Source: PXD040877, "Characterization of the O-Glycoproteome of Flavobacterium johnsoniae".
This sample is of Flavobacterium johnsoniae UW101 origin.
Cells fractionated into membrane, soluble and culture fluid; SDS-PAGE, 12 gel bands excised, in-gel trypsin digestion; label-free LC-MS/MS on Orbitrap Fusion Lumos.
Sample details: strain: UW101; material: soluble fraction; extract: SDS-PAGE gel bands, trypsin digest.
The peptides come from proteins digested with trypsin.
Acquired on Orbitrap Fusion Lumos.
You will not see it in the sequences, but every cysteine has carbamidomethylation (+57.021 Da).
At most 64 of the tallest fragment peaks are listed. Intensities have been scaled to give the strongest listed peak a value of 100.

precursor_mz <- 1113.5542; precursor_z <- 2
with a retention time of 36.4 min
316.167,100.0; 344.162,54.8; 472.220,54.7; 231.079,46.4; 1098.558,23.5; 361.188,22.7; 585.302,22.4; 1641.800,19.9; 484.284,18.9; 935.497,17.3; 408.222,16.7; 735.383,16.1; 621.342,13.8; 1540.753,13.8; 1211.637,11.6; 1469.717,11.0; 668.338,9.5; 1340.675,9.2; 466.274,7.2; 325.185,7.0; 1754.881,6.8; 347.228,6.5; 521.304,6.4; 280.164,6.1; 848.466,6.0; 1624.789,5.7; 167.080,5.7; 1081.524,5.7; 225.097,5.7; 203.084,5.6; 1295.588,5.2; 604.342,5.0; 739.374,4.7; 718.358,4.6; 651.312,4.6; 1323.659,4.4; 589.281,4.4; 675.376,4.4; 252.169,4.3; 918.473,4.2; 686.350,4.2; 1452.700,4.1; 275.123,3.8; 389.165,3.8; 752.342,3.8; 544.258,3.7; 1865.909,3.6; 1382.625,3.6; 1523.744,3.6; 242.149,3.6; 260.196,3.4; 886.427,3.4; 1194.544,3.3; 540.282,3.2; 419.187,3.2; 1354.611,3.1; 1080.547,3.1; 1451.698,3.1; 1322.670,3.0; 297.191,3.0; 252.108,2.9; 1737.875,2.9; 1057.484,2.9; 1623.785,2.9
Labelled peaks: {"y_2 +LK": 260.20, "y_3 +S": 347.23, "y_4 +H": 484.28, "y_5 +H": 621.34, "y_6 +N": 735.38, "y_7 +I": 848.47, "y_8 +S": 935.50, "y_9 +Y": 1098.56, "y_10 +I": 1211.64, "y_11 +E": 1340.68, "y_12 +E": 1469.72, "y_13 +A": 1540.75, "y_14 +T": 1641.80, "y_15 +L": 1754.88, "b_2 +[+42.0106]-MG": 231.08, "b_3 +L": 344.16, "b_4 +Q": 472.22, "b_5 +L": 585.30, "b_6 +T": 686.35, "b_8 +AE": 886.43, "y_4-H2O": 466.27, "y_6-NH3": 718.36, "y_8-NH3": 918.47, "y_9-H2O": 1080.55, "y_9-NH3": 1081.52, "y_11-H2O": 1322.67, "y_11-NH3": 1323.66, "y_12-H2O": 1451.70, "y_12-NH3": 1452.70, "y_13-NH3": 1523.74, "y_14-H2O": 1623.79, "y_14-NH3": 1624.79, "y_15-NH3": 1737.88, "y_16-NH3": 1865.91, "b_6-H2O": 668.34, "b_7-H2O": 739.37, "a_2": 203.08, "a_3": 316.17, "int(HS)": 225.10, "int(LQ)": 242.15, "int(NH)": 252.11, "int(HH)": 275.12, "int(NHH)": 389.17}
Best candidate: [+42.0106]-MGLQLTAEEIYSINHHSLK
ID confidence: probable
Modified residues: acetylation on the N-terminus; Chemical formula: C98H156N26O31S; Calculated monoisotopic mass: 2225.1151 Da; Precursor error: -9.5 ppm; Backbone bonds with an ion: 16 of 18; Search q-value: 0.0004; Protein's organism: Flavobacterium johnsoniae; Precursor neutral mass: 2225.094 Da; Order taken from the database: M1-G2, L18-K19